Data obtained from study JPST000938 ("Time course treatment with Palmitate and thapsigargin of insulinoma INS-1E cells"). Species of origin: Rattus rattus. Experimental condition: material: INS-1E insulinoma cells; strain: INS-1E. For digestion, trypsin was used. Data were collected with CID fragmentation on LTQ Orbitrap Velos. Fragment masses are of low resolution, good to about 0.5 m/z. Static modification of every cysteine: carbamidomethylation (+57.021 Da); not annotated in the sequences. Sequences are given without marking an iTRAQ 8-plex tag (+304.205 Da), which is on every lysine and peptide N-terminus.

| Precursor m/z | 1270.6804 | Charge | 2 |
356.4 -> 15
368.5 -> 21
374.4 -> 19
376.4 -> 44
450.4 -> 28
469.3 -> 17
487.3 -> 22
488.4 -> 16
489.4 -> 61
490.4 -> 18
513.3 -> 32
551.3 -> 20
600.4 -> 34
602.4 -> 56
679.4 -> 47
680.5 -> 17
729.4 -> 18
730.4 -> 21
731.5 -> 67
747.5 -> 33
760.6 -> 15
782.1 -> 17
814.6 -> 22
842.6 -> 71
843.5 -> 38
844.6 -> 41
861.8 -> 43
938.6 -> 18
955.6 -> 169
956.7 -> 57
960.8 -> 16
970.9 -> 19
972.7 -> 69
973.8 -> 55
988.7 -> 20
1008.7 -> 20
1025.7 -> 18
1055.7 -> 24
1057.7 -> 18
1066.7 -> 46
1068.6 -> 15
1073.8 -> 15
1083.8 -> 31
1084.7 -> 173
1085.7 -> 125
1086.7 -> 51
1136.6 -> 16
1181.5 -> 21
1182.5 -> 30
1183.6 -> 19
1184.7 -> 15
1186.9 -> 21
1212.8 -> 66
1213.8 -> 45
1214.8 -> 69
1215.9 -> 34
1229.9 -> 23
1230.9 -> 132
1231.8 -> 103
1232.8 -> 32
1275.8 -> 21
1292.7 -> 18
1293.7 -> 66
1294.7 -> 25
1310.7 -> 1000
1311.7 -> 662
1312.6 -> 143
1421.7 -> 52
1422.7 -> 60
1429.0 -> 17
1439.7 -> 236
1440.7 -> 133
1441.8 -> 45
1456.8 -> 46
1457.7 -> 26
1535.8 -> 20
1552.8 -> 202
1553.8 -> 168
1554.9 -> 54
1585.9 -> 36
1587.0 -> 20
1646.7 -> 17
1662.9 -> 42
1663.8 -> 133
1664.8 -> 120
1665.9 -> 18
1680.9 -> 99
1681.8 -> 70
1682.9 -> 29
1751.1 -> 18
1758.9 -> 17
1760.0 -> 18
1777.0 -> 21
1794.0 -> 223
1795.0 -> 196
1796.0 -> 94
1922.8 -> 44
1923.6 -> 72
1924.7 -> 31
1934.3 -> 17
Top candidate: none found
Measured neutral mass: 2539.346 Da